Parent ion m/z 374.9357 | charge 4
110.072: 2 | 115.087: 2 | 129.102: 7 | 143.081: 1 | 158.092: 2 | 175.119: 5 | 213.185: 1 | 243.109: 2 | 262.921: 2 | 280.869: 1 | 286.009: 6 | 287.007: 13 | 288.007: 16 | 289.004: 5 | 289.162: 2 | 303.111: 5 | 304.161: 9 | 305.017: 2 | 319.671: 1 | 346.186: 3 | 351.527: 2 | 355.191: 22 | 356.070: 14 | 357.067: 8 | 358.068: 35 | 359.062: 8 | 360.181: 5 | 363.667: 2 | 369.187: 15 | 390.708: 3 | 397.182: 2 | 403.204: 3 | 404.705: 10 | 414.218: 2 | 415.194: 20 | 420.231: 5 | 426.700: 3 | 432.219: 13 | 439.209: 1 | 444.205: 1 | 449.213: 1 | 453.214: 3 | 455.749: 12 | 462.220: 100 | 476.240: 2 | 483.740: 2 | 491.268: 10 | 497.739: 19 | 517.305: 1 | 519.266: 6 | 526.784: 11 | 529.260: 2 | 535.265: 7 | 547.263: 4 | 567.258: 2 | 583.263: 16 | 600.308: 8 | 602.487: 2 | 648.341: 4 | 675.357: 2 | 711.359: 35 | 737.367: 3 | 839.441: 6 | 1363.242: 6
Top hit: AERVGSHADAAQER
Match confidence: confident, 99%
Mods: none
Chemical formula: C59H97N23O23
Matched intensity: 42%
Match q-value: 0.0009
Neutral mass: 1495.714 Da
Residues the ladder does not order: A1-S6
What each peak is:
110.072: 2 = imm. H | 115.087: 2 = int AA-CO | 129.102: 7 = ? | 143.081: 1 = int AA | 158.092: 2 = y_1-NH3 | 175.119: 5 = y_1 | 213.185: 1 = ? | 243.109: 2 = ? | 262.921: 2 = ? | 280.869: 1 = ? | 286.009: 6 = ? | 287.007: 13 = ? | 288.007: 16 = ? | 289.004: 5 = ? | 289.162: 2 = ? | 303.111: 5 = ? | 304.161: 9 = y_2 | 305.017: 2 = ? | 319.671: 1 = ? | 346.186: 3 = ? | 351.527: 2 = ? | 355.191: 22 = ? | 356.070: 14 = ? | 357.067: 8 = ? | 358.068: 35 = ? | 359.062: 8 = ? | 360.181: 5 = b_7-H2O^2 | 363.667: 2 = ? | 369.187: 15 = b_7^2 | 390.708: 3 = ? | 397.182: 2 = ? | 403.204: 3 = ? | 404.705: 10 = b_8^2 | 414.218: 2 = ? | 415.194: 20 = y_3-NH3 | 420.231: 5 = ? | 426.700: 3 = ? | 432.219: 13 = y_3 | 439.209: 1 = ? | 444.205: 1 = ? | 449.213: 1 = y_8^2 | 453.214: 3 = b_9-H2O^2 | 455.749: 12 = ? | 462.220: 100 = b_9^2 | 476.240: 2 = ? | 483.740: 2 = ? | 491.268: 10 = ? | 497.739: 19 = b_10^2 | 517.305: 1 = ? | 519.266: 6 = ? | 526.784: 11 = ? | 529.260: 2 = ? | 535.265: 7 = ? | 547.263: 4 = ? | 567.258: 2 = ? | 583.263: 16 = ? | 600.308: 8 = b_6 | 602.487: 2 = ? | 648.341: 4 = ? | 675.357: 2 = ? | 711.359: 35 = ? | 737.367: 3 = b_7 | 839.441: 6 = ? | 1363.242: 6 = ?

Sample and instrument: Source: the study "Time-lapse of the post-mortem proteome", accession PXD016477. This sample is of Mus musculus origin. Digestion enzyme: trypsin. Spectra were acquired on Q Exactive.